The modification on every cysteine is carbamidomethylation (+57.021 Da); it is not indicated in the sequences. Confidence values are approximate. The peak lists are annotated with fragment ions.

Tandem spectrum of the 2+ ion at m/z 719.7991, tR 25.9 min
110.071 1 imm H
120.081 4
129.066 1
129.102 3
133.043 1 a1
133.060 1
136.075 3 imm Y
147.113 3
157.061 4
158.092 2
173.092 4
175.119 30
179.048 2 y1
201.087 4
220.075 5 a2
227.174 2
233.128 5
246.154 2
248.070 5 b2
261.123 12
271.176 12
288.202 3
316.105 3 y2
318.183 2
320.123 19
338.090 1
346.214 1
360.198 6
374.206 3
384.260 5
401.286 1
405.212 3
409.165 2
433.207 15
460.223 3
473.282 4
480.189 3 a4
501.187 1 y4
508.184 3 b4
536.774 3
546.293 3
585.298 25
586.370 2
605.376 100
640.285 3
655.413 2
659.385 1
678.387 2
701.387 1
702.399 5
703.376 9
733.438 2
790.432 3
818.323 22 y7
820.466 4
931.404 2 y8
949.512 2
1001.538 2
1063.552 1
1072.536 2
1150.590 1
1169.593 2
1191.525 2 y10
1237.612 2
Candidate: CSPYIPGYGQHC
ID confidence: fair
Neutral mass: 1437.584 Da

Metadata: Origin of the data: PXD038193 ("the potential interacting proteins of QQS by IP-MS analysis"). This one is from Arabidopsis thaliana. Anthers at flower stages 12-15 were collected; proteins were immunoprecipitated via the FLAG or GFP tag and analysed by LC-MS/MS on an LTQ instrument. Conditions of this sample: material: anthers; time: flower stage 12-15; genotype: QQS overexpression (35S:QQS-GFP); extract: anti-GFP immunoprecipitation. The enzyme used for digestion was trypsin. The spectra come from LTQ, and fragmentation was by HCD.